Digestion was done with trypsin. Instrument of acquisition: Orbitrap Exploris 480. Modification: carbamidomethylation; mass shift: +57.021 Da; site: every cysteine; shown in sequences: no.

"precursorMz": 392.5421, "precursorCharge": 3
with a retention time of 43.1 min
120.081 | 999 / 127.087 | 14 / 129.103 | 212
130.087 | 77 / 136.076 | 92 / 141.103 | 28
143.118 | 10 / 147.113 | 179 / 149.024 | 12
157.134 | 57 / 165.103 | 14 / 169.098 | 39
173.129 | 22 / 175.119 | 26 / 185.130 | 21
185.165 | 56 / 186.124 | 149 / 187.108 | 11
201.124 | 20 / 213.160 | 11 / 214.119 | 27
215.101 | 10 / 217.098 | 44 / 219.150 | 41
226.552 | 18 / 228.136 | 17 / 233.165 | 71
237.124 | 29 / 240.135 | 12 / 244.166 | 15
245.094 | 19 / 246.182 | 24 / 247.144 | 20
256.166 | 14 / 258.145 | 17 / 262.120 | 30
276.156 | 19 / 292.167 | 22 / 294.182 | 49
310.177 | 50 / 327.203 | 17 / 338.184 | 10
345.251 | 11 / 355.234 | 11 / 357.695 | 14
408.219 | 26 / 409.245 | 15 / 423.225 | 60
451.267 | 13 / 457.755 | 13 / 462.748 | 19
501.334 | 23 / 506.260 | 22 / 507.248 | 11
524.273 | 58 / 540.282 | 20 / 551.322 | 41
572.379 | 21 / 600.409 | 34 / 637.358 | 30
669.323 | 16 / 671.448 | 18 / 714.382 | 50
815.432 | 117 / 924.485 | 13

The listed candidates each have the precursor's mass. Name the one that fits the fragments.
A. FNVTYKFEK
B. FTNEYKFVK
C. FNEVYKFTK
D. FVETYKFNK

FNVTYKFEK, candidate A. A count of matched b and y ions gives 10 for A, 2 for B, 3 for C and 3 for D.

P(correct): 99%
Marked peaks: y1 147.113 | y2 276.156 | y3 423.225 | y4 551.322 | y5 714.382 | y5(2+) 357.695 | y6 815.432 | y6(2+) 408.219 | y7(2+) 457.755 | b2 262.120 | y1-18 129.103 | y1-17 130.087 | y2-18 258.145 | b2-17 245.094 | int. VT-28 173.129 | int. NV-28 186.124 | int. VT 201.124 | int. NV 214.119 | int. YK 292.167 | int. TYKF 540.282 | F immonium 120.081 | Y immonium 136.076